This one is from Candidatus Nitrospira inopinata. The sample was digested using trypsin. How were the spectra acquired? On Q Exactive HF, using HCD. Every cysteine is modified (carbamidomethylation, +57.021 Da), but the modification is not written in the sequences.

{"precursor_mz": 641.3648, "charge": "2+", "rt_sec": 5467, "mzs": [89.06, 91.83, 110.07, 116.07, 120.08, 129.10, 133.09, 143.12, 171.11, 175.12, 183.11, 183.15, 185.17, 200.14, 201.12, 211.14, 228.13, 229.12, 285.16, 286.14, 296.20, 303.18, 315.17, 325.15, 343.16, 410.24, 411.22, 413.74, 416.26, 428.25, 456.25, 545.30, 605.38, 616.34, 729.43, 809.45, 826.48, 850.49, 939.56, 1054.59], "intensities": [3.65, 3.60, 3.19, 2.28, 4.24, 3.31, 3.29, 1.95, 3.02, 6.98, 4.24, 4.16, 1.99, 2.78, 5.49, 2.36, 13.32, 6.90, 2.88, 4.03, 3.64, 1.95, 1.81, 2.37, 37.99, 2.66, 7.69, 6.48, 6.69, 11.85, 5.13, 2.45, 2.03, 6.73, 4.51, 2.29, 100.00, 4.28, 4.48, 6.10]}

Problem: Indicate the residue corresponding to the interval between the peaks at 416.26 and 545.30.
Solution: A difference of 129.04 is observed; it matches glutamate (E), residue mass 129.04.

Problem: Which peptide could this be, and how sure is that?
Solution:
1) GGLDIPLAEGLAR - 99%

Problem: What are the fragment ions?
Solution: {"y8+": 826.48, "b4+": 343.16, "b3+": 228.13, "a5+": 428.25, "internal PLAE": 411.22, "y1+": 175.12, "internal LD": 229.12, "y6+": 616.34, "y4+": 416.26, "y8++": 413.74, "y10+": 1054.59, "internal LD-CO": 201.12, "b5+": 456.25, "y7+": 729.43, "y9+": 939.56, "internal IP-CO": 183.15, "internal GLD": 286.14, "internal GL": 171.11, "a3+": 200.14, "y5+": 545.30, "b4-H2O+": 325.15, "internal IP": 211.14, "y8-NH3+": 809.45, "internal GL-CO": 143.12, "a4+": 315.17}

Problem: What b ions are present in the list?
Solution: b3, b4 and b5.